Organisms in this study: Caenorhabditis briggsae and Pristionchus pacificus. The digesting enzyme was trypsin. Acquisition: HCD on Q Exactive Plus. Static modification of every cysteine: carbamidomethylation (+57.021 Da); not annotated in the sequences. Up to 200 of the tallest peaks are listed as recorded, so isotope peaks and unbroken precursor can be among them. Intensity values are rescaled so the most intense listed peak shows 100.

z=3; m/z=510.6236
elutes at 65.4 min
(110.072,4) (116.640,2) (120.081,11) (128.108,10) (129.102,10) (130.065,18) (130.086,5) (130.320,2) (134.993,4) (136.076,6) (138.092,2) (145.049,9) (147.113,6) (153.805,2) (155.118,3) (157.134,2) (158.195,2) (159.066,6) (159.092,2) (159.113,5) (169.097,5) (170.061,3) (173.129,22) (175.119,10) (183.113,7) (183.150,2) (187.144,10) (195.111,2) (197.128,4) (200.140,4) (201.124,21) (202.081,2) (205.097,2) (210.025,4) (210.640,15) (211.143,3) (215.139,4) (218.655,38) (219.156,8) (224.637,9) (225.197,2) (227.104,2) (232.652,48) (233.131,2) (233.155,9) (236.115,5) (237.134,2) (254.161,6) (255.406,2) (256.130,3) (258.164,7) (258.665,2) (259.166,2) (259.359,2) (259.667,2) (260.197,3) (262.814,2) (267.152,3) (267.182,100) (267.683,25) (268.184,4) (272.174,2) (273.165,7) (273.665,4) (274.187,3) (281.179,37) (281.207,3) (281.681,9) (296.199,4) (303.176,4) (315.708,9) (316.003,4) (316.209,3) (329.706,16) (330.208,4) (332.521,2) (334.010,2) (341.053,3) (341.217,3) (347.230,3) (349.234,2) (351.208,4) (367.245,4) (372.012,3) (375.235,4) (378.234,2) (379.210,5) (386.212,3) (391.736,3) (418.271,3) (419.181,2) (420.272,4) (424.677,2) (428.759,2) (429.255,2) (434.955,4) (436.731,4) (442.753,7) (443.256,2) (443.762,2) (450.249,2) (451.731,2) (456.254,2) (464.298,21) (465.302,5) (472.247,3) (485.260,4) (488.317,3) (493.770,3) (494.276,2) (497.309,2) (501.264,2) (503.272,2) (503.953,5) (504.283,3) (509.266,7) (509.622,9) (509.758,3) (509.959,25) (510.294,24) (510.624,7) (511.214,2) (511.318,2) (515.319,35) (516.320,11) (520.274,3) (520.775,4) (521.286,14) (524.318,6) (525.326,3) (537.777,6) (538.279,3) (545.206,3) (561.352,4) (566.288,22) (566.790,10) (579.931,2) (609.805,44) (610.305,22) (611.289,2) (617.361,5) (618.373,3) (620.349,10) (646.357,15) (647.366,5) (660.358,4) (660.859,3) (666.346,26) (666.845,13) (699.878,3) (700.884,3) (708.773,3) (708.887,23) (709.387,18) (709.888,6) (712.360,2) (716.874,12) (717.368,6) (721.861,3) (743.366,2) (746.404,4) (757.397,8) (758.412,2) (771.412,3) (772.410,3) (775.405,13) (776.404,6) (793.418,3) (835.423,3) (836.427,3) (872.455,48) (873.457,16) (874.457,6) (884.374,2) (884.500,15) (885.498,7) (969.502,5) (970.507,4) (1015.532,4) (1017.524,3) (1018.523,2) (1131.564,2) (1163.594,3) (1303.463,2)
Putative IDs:
1. LPRPPPPEMPASLK [firm, 99%]
Calculated monoisotopic mass: 1528.8436 Da
Precursor error: +3.5 ppm
Explained intensity: 38%
Bond coverage: 13 of 13
Observed mass: 1528.849 Da
Identified fragments: y8 = 872.46, b4^2+ = 232.65, b5^2+ = 281.18, y5 = 515.32, y13^2+ = 708.89, y4-NH3^2+ = 201.12, b4 = 464.30, y13^2+ isotope = 709.39, b6^2+ = 329.71, y8 isotope = 873.46, b8 = 884.50, y6 = 646.36, y7 = 775.41, y5 isotope = 516.32, y1-H2O = 129.10, b3-H2O^2+ = 175.12, b4^2+ isotope = 233.16, b5^2+ isotope = 281.68, y7-H2O = 757.40, b8 isotope = 885.50, y5^2+ = 258.16, b8^2+ = 442.75, p^3+ = 510.62, y1 = 147.11, y8 2nd isotope = 874.46, y7 isotope = 776.40, y13^2+ 2nd isotope = 709.89, b4 isotope = 465.30, y9 = 969.50, y6 isotope = 647.37, y1-NH3 = 130.09, b3 = 367.25, b5 = 561.35, y12^2+ = 660.36, y8^2+ = 436.73, y9 isotope = 970.51, b6^2+ isotope = 330.21, b9 = 1015.53, y9^2+ = 485.26, y3 = 347.23, y2 = 260.20, PAS internal = 256.13, y4 = 418.27, y12^2+ isotope = 660.86, y13-H2O^2+ = 699.88, y5^2+ isotope = 258.67, a2 = 183.15, b8^2+ isotope = 443.26, b7^2+ = 378.23, y5-H2O = 497.31, b5-H2O^2+ = 272.17, b3-H2O = 349.23, b8^2+ 2nd isotope = 443.76